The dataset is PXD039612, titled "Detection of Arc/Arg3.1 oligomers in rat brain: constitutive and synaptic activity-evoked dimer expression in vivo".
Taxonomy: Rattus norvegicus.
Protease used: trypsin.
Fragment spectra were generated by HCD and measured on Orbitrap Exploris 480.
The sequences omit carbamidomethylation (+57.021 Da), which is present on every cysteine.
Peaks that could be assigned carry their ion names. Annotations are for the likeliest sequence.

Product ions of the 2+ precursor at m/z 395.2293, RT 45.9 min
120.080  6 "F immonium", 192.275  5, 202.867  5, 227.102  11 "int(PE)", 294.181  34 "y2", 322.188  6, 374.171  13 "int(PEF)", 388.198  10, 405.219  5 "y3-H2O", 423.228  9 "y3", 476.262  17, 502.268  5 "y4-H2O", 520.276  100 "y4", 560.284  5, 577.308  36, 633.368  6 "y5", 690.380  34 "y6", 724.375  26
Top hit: VGIPEFK [confident, 99%]
Mods: none
Chemical formula: C38H60N8O10
Precursor error: +1.0 ppm
Explained intensity: 67%
Cleavages seen: 5 of 6
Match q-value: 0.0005
Protein match: Carboxypeptidase M (Cpm, A6IGT0)
Species: Rattus norvegicus
Neutral mass: 788.444 Da